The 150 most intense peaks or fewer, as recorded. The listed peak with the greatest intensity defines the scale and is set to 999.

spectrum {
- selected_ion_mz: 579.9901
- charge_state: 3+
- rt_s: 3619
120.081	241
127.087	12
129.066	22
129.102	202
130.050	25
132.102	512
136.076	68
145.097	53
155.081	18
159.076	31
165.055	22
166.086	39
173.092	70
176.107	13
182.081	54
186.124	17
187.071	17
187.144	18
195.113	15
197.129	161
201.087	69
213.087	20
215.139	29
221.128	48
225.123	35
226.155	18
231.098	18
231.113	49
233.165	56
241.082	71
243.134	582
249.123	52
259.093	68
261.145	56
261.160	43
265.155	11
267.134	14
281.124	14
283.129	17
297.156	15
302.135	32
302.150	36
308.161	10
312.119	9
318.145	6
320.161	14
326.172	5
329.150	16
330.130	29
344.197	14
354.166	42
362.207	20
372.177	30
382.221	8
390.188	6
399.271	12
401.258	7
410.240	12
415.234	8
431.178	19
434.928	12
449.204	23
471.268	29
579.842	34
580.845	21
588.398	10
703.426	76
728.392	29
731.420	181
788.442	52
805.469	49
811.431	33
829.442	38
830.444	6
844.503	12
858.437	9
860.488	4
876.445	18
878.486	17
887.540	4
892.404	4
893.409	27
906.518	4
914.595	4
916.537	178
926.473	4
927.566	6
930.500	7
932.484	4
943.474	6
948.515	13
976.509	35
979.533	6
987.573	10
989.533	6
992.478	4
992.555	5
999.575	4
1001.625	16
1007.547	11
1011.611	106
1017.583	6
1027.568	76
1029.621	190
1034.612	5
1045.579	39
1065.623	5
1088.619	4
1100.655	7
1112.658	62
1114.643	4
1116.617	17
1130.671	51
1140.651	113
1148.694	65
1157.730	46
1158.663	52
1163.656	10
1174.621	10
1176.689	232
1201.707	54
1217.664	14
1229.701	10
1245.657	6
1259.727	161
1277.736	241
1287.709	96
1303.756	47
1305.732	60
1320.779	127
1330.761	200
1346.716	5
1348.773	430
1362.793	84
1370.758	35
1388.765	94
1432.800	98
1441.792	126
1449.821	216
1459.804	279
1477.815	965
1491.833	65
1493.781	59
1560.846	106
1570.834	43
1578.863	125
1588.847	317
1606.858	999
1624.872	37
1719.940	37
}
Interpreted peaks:
- 1606.858: b14
- 1477.815: b13
- 243.134: y2-H2O
- 132.102: y1
- 1348.773: b12
- 1588.847: b14-H2O
- 1459.804: b13-H2O
- 1277.736: b11
- 120.081: imm F
- 1176.689: b10
- 1449.821: a13
- 1330.761: b12-H2O
- 1029.621: b9
- 731.420: b6
- 916.537: b8
- 1259.727: b11-H2O
- 1320.779: a12
- 1578.863: a14
- 1011.611: b9-H2O
- 703.426: a6
- 241.082: int. EE-H2O
- 173.092: int. TA
- 201.087: int. AE
- 259.093: int. EE
- 1148.694: a10
- 233.165: int. FI-CO
- 261.145: y2
- 145.097: int. TA-CO
- 788.442: b7
- 249.123: int. FT
- 231.113: int. FT-H2O
- 221.128: int. FT-CO
- 261.160: int. FI
- 302.150: int. FTA-H2O
- 302.135: int. TAE
- 159.076: a2
- 372.177: y3-H2O
- 330.130: int. AEE
- 471.268: b4
- 449.204: int. FTAE
- 362.207: int. IFT
- 431.178: int. TAEE
- 231.098: int. EE-CO
- 155.081: int. TA-H2O
- 186.124: int. GK
- 187.071: b2
- 1001.625: a9
- 297.156: b3-H2O
- 320.161: int. FTA
- 344.197: int. IFT-H2O
- 1007.547: y9
- 312.119: int. AEE-H2O
- 390.188: y3
- 989.533: y9-H2O
Assignment: DAKRFIGKIFTAEEL, 99%
Mass error: +1.4 ppm
Share of listed intensity explained: 72%
From protein: Heat shock 70 kDa protein 13 (HSPA13, P48723)
Position in protein: 98-112
Taxon: Homo sapiens
Neutral mass: 1736.948 Da
Residues whose order the peaks leave open: D1-A2, K3-R4, F5-I6

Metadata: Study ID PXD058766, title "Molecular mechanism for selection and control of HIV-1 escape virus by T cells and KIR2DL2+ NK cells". Species in the dataset: Homo sapiens and Human immunodeficiency virus 1. Sample details: strain: CD4.221-C*12:02; material: B lymphoblastoid cells; treatment: HIV-1 NL4-3 PolV472A infection; genotype: virus Pol V472A mutant; time: 3 days post infection; extract: HLA class I peptides (W6/32 immunoprecipitation); fraction: even fraction pool. Peptides analyzed as is, no protease digest. MS instrument: Q Exactive HF.